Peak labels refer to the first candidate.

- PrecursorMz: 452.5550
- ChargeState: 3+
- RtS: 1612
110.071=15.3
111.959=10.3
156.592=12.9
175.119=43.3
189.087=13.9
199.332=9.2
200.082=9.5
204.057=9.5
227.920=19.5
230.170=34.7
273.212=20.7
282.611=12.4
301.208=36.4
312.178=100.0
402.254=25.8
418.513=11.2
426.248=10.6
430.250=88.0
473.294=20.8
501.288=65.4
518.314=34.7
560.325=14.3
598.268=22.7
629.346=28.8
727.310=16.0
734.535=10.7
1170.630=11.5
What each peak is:
  110.07 imm(H)
  156.59 y2(2+)
  175.12 y1
  230.17 tag ion
  273.21 a1
  301.21 b1
  312.18 y2
  402.25 a2
  430.25 b2
  473.29 a3
  501.29 b3
  598.27 y5
  629.35 b4
  727.31 y6
Proposed peptides:
  [+229.1629]-AEAQENGDHR 0.99
Mods: a TMT 6/10/11-plex tag on the N-terminus
Monoisotopic mass: 1354.6428 Da
Precursor mass error: +0.2 ppm
Protein match: Forkhead box protein K2 (FOXK2, Q01167)
Stretches of unproven order: N6-D8

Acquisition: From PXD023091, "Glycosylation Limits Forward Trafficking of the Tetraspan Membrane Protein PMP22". The sample was sourced from Homo sapiens. Sample details: strain: HEK293; material: cell lysate; treatment: anti-myc co-immunoprecipitation (PMP22 bait); extract: anti-myc immunoprecipitate; method: TMT 6-plex, MudPIT LC-MS/MS. Proteins were cut into peptides with trypsin. The experiment used HCD for fragmentation.